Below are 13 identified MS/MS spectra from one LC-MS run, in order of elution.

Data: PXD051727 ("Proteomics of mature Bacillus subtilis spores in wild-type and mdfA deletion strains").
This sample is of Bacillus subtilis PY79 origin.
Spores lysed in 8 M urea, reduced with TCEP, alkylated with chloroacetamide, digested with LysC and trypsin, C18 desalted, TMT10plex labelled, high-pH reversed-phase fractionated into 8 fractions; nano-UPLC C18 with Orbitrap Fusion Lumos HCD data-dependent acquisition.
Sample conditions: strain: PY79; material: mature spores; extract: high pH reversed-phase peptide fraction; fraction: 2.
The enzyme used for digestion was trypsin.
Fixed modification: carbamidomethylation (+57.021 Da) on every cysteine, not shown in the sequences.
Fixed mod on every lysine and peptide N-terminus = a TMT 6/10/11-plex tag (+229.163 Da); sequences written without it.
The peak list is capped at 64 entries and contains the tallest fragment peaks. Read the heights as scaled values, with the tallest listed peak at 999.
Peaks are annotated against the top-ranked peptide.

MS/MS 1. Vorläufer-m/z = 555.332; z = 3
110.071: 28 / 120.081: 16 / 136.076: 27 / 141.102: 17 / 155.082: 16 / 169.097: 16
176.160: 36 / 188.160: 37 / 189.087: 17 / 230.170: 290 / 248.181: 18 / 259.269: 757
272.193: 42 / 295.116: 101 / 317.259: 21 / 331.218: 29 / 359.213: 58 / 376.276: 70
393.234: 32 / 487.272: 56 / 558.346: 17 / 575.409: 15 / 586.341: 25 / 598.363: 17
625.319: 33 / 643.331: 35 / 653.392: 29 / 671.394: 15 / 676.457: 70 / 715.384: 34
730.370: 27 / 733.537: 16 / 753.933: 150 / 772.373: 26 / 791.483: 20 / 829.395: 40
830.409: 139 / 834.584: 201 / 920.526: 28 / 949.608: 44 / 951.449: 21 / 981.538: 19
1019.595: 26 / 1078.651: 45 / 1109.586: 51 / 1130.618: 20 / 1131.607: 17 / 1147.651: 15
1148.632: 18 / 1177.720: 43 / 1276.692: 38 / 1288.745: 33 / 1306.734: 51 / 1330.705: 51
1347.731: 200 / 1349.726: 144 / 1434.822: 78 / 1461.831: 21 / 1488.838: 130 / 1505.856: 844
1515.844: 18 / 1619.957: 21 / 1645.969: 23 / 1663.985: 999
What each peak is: 230.170 = whole tag, 331.218 = a1, 359.213 = b1, 376.276 = y1, 487.272 = b2, 558.346 = a3, 586.341 = b3, 653.392 = y7^2, 715.384 = b4, 733.537 = y2, 830.409 = b5, 834.584 = y3, 949.608 = y4, 1078.651 = y5, 1177.720 = y6, 1288.745 = y7-NH3, 1663.985 = precursor
Matches:
1. EQVEDTKK: 0.90

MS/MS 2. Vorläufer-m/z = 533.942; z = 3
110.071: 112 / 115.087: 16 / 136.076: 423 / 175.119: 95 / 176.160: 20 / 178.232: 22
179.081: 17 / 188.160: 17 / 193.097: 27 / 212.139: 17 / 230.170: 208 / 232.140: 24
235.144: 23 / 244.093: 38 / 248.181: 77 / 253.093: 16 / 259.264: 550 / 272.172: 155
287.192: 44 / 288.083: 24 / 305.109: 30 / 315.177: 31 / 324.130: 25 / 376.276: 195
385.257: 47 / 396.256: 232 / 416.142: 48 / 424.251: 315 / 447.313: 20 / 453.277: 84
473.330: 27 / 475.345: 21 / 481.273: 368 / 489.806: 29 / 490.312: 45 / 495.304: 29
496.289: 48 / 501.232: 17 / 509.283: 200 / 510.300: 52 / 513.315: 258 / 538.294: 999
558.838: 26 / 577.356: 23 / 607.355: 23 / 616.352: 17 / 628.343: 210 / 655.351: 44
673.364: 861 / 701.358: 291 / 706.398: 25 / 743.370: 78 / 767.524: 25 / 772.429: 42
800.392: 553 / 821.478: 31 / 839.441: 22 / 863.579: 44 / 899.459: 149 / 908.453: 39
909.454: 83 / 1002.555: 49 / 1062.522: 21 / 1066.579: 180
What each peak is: 110.071 = imm. H, 136.076 = imm. Y, 175.119 = y1, 230.170 = whole tag, 244.093 = internal DQ, 272.172 = y2, 287.192 = b1, 288.083 = internal GDD, 385.257 = y3, 396.256 = a2, 416.142 = internal GDDQ, 424.251 = b2, 453.277 = a3, 481.273 = b3, 495.304 = y4-H2O, 496.289 = y4-NH3, 510.300 = a4, 513.315 = y4, 538.294 = b4, 628.343 = y5, 673.364 = a5, 701.358 = b5, 743.370 = y6, 800.392 = y7, 839.441 = b7-H2O, 899.459 = y8, 1062.522 = y9
Matches:
1. GHGGYVGDDQIPR: 0.99

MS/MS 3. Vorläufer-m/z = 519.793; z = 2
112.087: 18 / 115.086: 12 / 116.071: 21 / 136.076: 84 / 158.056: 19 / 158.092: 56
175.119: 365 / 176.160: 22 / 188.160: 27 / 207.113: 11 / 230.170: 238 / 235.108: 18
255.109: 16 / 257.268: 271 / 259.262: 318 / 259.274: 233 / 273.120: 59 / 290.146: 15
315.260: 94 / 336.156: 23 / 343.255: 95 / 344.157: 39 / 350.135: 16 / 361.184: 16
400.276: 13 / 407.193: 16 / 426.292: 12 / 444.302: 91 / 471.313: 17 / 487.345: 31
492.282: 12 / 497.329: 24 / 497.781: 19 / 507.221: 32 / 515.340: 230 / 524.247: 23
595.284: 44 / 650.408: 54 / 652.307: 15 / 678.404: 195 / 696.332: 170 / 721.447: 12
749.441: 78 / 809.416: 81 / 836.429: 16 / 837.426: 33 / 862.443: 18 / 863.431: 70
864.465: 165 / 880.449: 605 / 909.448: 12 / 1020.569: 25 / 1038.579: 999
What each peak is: 112.087 = imm. R-NH3, 136.076 = imm. Y, 158.092 = y1-NH3, 175.119 = y1, 230.170 = whole tag, 273.120 = y2-NH3, 290.146 = y2, 315.260 = a1, 336.156 = internal TAY, 343.255 = b1, 344.157 = y3-NH3, 350.135 = internal YAD, 361.184 = y3, 407.193 = internal TAYA, 426.292 = b2-H2O, 444.302 = b2, 487.345 = a3, 497.329 = b3-H2O, 507.221 = y4-NH3, 515.340 = b3, 524.247 = y4, 595.284 = y5, 650.408 = a4, 678.404 = b4, 696.332 = y6, 721.447 = a5, 749.441 = b5, 864.465 = b6, 1038.579 = precursor
Matches:
1. ITAYADR: 0.99

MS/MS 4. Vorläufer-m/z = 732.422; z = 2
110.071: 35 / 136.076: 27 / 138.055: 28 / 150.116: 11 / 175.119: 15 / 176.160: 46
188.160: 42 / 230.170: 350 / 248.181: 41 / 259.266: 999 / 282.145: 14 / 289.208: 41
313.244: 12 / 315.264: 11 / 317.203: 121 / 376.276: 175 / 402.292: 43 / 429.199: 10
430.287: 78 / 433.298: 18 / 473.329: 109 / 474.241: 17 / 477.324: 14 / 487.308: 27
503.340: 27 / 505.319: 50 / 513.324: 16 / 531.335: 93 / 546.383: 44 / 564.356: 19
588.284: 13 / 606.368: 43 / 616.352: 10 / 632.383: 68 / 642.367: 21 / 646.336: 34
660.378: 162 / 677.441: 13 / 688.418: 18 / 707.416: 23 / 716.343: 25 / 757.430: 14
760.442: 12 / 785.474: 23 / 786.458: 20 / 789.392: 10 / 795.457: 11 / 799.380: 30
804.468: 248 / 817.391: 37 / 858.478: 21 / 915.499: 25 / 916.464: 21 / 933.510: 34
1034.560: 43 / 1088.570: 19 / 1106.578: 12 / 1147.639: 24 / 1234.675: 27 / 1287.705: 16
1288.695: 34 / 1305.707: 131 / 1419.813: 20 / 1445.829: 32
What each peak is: 230.170 = whole tag, 289.208 = a1, 317.203 = b1, 376.276 = y1, 402.292 = a2, 429.199 = internal TEPT, 430.287 = b2, 487.308 = y2-H2O, 503.340 = a3, 505.319 = y2, 513.324 = b3-H2O, 531.335 = b3, 606.368 = y3, 632.383 = a4, 642.367 = b4-H2O, 660.378 = b4, 707.416 = y4, 757.430 = b5, 786.458 = y5-H2O, 804.468 = y5, 858.478 = b6, 915.499 = y6-H2O, 933.510 = y6, 1034.560 = y7, 1088.570 = b8, 1147.639 = y8
Matches:
1. SLTEPTTEK: 0.99
Likely interfering peptide: EDNQTVYGM[+15.9949]QPSQPK/3 at m/z 732.71, with 473.329 = y2, 474.241 = b2, 588.284 = b3, 688.418 = y4, 716.343 = b4, 785.474 = y5, 817.391 = b5, 916.464 = b6

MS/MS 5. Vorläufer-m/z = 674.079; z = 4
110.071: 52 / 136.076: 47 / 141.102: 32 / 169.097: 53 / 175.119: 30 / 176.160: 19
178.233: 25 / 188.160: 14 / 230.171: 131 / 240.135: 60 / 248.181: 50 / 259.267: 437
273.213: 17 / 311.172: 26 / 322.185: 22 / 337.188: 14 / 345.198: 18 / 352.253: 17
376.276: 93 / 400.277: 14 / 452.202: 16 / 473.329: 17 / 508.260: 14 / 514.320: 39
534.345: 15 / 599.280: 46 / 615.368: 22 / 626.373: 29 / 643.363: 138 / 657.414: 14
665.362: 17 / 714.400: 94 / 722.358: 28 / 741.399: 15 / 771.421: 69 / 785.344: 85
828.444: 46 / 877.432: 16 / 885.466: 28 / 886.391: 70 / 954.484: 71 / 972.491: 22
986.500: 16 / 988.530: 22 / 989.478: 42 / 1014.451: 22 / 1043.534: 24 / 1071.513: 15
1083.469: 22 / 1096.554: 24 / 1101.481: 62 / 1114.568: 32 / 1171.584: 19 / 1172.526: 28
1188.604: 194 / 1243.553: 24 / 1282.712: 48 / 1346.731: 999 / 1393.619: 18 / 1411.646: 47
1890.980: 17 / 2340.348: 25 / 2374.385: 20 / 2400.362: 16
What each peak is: 136.076 = imm. Y, 175.119 = y1, 230.171 = whole tag, 240.135 = internal AAP, 311.172 = internal AAPA, 337.188 = internal APAP, 400.277 = b2, 514.320 = b3, 599.280 = y5, 615.368 = a4, 643.363 = b4, 714.400 = b5, 771.421 = b6, 785.344 = y7, 828.444 = b7, 885.466 = b8, 886.391 = y8, 954.484 = b9-H2O, 972.491 = b9, 1014.451 = y9, 1043.534 = b10, 1083.469 = y10-H2O, 1096.554 = b11-H2O, 1101.481 = y10, 1114.568 = b11, 1172.526 = y11, 1243.553 = y12, 1411.646 = y14
Matches:
1. GLNEAGGGSAAPAPAAASQTGESSYSR: 0.99

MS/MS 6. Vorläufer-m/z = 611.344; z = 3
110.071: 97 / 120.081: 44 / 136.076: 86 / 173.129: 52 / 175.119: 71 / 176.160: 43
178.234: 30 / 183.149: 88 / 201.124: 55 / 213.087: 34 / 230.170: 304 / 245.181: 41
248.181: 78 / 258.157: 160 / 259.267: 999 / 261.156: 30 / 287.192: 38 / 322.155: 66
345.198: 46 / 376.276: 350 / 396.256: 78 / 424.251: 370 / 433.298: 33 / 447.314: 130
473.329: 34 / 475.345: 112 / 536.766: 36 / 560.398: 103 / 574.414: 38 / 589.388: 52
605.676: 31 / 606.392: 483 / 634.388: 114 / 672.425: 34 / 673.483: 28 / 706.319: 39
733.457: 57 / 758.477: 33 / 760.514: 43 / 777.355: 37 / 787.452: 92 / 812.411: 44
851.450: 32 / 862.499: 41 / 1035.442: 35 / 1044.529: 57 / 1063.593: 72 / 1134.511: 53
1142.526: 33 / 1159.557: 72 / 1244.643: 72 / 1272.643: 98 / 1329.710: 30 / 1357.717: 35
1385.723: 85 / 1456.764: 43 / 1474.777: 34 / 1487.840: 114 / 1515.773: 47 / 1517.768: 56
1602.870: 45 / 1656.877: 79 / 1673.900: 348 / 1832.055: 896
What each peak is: 230.170 = whole tag, 345.198 = b1, 376.276 = y1, 447.314 = y2, 536.766 = b7^2, 560.398 = y3, 605.676 = precursor-NH3^3, 673.483 = y4, 760.514 = y5, 812.411 = b5-NH3, 1142.526 = b8-NH3, 1159.557 = b8, 1244.643 = a9, 1272.643 = b9, 1385.723 = b10, 1456.764 = b11, 1487.840 = y11
Matches:
1. DAQRENESLLAK: 0.90

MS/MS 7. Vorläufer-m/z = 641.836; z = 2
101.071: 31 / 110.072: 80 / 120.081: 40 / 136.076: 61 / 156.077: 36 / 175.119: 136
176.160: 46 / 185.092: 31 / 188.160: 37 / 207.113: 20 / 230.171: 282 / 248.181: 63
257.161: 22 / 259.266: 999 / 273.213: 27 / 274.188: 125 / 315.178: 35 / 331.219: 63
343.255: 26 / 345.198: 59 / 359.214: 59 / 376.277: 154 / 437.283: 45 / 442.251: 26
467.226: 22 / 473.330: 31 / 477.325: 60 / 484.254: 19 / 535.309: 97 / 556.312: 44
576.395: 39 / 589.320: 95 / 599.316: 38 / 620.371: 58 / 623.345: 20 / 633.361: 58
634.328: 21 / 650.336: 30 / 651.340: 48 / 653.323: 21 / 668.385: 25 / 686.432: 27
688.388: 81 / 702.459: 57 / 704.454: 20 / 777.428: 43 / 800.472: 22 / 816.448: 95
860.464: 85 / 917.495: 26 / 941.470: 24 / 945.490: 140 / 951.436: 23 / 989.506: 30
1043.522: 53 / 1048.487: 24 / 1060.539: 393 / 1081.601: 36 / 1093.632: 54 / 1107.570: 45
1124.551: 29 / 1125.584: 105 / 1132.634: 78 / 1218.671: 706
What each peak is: 101.071 = imm. Q, 120.081 = imm. F, 175.119 = y1, 230.171 = whole tag, 257.161 = y2-NH3, 274.188 = y2, 331.219 = a1, 359.214 = b1, 442.251 = b2-CH4SO, 589.320 = b3-CH4SO, 653.323 = b3, 688.388 = b4-CH4SO, 777.428 = y6, 816.448 = b5-CH4SO, 860.464 = y7-CH4SO, 945.490 = b6-CH4SO
Matches:
1. EM[+15.9949]FVQEVR: 0.90
Likely interfering peptide: LITENPPDR/2 at m/z 642.36, with 484.254 = y4, 686.432 = b4, 800.472 = b5, 941.470 = y8

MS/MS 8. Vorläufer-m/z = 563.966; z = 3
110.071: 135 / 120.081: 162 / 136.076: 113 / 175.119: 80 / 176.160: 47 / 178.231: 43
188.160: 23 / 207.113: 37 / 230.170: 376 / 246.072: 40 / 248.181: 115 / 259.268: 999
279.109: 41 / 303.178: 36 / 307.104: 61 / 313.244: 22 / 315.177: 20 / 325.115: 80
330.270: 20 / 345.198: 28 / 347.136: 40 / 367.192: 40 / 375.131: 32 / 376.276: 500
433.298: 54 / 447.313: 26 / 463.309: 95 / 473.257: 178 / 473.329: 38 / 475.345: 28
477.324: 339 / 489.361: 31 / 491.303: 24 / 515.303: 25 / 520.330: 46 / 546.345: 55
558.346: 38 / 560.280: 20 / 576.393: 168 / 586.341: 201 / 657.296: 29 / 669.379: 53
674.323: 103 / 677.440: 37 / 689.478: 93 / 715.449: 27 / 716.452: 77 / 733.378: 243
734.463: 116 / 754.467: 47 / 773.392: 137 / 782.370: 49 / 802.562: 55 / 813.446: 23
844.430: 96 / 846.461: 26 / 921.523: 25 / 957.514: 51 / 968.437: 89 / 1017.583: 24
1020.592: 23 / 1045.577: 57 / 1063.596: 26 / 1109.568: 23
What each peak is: 175.119 = y1, 230.170 = whole tag, 303.178 = y2, 473.257 = b2, 558.346 = a3, 560.280 = y4, 586.341 = b3, 657.296 = y5-NH3, 669.379 = b4-CH4SO, 674.323 = y5, 733.378 = b4, 773.392 = y6, 844.430 = y7, 846.461 = b5, 957.514 = y8
Matches:
1. QDLM[+15.9949]IAVNQEQR: 0.98

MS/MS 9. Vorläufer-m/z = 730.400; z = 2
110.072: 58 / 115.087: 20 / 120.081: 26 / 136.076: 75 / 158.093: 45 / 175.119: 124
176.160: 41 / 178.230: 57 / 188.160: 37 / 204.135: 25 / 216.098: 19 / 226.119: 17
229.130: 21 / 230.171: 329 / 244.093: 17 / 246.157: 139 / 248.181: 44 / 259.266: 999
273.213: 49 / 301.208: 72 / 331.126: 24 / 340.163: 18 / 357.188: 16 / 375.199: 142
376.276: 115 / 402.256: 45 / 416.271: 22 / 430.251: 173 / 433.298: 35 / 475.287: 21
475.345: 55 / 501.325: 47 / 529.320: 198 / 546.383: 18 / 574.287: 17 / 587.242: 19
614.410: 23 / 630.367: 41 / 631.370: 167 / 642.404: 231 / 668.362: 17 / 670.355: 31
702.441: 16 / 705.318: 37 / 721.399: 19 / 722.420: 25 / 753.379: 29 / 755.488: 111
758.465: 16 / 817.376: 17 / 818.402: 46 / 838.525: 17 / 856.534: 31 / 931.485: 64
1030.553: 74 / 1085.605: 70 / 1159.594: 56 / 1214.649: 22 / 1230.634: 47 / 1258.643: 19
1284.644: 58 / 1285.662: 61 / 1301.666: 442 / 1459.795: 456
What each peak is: 158.093 = y1-NH3, 175.119 = y1, 229.130 = y2-NH3, 230.171 = whole tag, 246.157 = y2, 273.213 = a1, 301.208 = b1, 331.126 = internal TND, 357.188 = y3-H2O, 375.199 = y3, 402.256 = a2, 430.251 = b2, 501.325 = a3, 529.320 = b3, 587.242 = y5-NH3, 614.410 = a4, 642.404 = b4, 705.318 = y6, 721.399 = precursor-H2O^2, 755.488 = b5, 818.402 = y7, 838.525 = b6-H2O, 856.534 = b6, 931.485 = y8, 1030.553 = y9, 1085.605 = b8, 1159.594 = y10, 1214.649 = b9, 1459.795 = precursor
Matches:
1. AEVLLTNDEAR: 0.99

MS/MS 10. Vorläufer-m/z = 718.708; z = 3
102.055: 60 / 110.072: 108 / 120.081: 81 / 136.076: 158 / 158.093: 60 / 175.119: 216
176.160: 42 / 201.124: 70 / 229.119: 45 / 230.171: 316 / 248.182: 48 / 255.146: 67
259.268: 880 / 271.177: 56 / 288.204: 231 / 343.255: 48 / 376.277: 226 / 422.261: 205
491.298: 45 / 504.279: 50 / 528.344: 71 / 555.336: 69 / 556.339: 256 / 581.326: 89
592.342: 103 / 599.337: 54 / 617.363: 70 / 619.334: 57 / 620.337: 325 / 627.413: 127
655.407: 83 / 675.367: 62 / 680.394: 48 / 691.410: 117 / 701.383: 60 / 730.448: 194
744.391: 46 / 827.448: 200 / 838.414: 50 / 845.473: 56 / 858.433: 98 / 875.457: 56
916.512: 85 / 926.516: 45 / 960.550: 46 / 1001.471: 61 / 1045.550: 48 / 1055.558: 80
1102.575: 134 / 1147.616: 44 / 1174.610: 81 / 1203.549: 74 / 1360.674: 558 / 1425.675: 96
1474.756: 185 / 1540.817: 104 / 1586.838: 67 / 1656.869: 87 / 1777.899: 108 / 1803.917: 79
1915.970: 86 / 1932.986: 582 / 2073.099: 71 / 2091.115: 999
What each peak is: 102.055 = imm. E, 136.076 = imm. Y, 158.093 = y1-NH3, 175.119 = y1, 230.171 = whole tag, 271.177 = y2-NH3, 288.204 = y2, 504.279 = y4, 617.363 = y5, 730.448 = y6, 845.473 = y7, 875.457 = b5-CH4SO, 916.512 = y8, 1045.550 = y9, 1102.575 = y10, 1174.610 = b8-CH4SO, 1360.674 = b10-CH4SO, 1586.838 = b12-CH4SO, 1777.899 = y15
Matches:
1. M[+15.9949]YRENIGEADILSELR: 0.99
Likely interfering peptide: GNPTVEVEVYTETGAFGR/3 at m/z 719.03, with 599.337 = b4, 827.448 = b6, 926.516 = b7, 1001.471 = y9, 1055.558 = b8

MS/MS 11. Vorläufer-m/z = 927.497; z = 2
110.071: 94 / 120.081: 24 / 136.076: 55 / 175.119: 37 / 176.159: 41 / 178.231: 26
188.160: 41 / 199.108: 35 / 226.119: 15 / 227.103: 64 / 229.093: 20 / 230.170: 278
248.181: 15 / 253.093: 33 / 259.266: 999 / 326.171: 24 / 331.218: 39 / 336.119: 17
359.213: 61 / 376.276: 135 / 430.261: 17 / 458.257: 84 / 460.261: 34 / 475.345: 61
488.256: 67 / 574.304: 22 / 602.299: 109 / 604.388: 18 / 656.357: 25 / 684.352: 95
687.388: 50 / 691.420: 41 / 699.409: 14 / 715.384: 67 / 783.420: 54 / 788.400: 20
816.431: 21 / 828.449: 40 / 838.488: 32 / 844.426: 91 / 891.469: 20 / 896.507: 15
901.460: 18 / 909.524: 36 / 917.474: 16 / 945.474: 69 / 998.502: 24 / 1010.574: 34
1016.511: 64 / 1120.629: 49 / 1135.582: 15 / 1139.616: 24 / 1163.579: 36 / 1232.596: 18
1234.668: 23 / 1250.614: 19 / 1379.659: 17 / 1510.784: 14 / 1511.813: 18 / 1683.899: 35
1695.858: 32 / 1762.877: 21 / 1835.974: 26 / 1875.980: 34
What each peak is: 120.081 = imm. F, 230.170 = whole tag, 331.218 = a1, 359.213 = b1, 376.276 = y1, 460.261 = a2, 475.345 = y2, 488.256 = b2, 574.304 = a3, 602.299 = b3, 604.388 = y3, 687.388 = a4, 691.420 = y4, 715.384 = b4, 816.431 = a5, 838.488 = y5, 844.426 = b5, 909.524 = y6, 917.474 = a6, 945.474 = b6, 998.502 = b7-H2O, 1010.574 = y7, 1016.511 = b7, 1135.582 = a8, 1139.616 = y8, 1163.579 = b8, 1232.596 = b9-H2O, 1250.614 = b9, 1379.659 = b10
Matches:
1. EENLETAFSEVK: 0.99

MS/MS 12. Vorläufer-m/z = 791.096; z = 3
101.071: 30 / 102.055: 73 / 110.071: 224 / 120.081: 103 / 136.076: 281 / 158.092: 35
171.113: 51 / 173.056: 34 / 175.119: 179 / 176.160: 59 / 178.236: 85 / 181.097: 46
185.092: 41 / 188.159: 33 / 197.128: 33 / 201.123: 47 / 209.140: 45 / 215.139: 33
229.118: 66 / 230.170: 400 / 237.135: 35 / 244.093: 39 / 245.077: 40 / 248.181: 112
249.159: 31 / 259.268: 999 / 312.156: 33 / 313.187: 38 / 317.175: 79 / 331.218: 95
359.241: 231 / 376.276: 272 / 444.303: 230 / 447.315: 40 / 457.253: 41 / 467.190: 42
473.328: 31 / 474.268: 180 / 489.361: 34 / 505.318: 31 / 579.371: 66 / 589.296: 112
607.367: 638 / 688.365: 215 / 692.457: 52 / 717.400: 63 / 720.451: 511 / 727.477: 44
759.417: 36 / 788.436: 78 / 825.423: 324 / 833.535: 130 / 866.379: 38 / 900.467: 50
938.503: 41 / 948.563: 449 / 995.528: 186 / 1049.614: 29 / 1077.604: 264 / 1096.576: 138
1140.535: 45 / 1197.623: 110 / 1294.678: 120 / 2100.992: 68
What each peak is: 102.055 = imm. E, 110.071 = imm. H, 136.076 = imm. Y, 158.092 = y1-NH3, 171.113 = internal GL, 175.119 = y1, 201.123 = internal LD-CO, 209.140 = internal HV-CO, 229.118 = internal LD, 230.170 = whole tag, 237.135 = internal HV, 245.077 = internal DE, 331.218 = b1, 359.241 = y3, 444.303 = b2, 467.190 = internal HVDD, 474.268 = y4, 579.371 = a3, 589.296 = y5, 607.367 = b3, 688.365 = y6, 692.457 = a4, 720.451 = b4, 825.423 = y7, 833.535 = b5, 938.503 = y8, 948.563 = b6, 995.528 = y9, 1049.614 = a7, 1077.604 = b7, 1096.576 = y10, 1197.623 = y11, 1294.678 = y12
Matches:
1. TLYILDEPTTGLHVDDIAR: 0.99

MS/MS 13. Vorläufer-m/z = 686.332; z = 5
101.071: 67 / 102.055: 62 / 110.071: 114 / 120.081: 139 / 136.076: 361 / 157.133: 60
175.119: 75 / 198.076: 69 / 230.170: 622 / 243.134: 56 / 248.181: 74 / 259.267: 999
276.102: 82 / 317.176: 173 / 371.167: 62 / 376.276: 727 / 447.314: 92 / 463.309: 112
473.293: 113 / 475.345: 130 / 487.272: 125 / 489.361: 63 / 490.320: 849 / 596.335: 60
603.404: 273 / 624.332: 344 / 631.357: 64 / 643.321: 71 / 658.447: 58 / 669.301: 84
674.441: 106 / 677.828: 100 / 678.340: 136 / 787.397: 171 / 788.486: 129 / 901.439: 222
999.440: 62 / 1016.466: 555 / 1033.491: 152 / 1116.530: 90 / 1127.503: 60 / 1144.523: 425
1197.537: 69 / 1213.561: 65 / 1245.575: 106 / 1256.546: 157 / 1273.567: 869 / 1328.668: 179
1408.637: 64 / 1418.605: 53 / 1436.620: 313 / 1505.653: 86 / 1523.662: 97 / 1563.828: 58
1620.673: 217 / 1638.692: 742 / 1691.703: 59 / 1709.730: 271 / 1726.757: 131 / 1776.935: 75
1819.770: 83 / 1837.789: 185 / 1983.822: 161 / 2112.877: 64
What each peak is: 101.071 = imm. Q, 102.055 = imm. E, 110.071 = imm. H, 136.076 = imm. Y, 230.170 = whole tag, 243.134 = internal LE, 276.102 = internal QM[+15.9949], 376.276 = y1, 473.293 = y2-NH3, 487.272 = b2, 490.320 = y2, 596.335 = a3, 603.404 = y3, 624.332 = b3, 674.441 = y4, 787.397 = b4, 788.486 = y5, 901.439 = b5, 999.440 = b6-NH3, 1016.466 = b6, 1116.530 = a7, 1127.503 = b7-NH3, 1144.523 = b7, 1245.575 = a8, 1256.546 = b8-NH3, 1273.567 = b8, 1408.637 = a9, 1436.620 = b9, 1505.653 = b10-H2O, 1523.662 = b10, 1620.673 = b11-H2O, 1638.692 = b11, 1691.703 = b12-H2O, 1709.730 = b12, 1819.770 = b13-H2O, 1837.789 = b13, 2112.877 = b15
Matches:
1. QEHYNDQEYSDAQM[+15.9949]QLEDAVNALNK: 0.90